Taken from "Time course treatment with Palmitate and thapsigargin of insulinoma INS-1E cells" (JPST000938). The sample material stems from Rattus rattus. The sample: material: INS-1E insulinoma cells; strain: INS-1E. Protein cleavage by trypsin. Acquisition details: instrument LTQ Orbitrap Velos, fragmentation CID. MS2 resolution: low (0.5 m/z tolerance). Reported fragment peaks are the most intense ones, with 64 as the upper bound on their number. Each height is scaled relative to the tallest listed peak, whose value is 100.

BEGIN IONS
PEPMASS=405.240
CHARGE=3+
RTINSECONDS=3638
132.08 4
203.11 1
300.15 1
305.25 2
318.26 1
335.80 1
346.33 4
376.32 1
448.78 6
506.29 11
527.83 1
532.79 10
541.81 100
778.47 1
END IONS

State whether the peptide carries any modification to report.
Yes. Modification entry: an iTRAQ 8-plex tag on the N-terminus.

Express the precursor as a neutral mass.
Take the m/z, subtract 1.00728, multiply what remains by 3, and you get 1212.698 Da.

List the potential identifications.
[iTRAQ8plex]-IDHILDAL, confident

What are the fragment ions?
| m/z | ion |
|---|---|
| 132.08 | y1 |
| 203.11 | y2 |
| 448.78 | b5^2 |
| 506.29 | b6^2 |
| 532.79 | b7-H2O^2 |
| 541.81 | b7^2 |

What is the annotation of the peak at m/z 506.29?
The ion at m/z 506.29 is b6^2, corresponding to the first 6 residues (IDHILD), charge 2+.

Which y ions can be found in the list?
y1 and y2.

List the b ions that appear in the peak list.
b5, b6 and b7.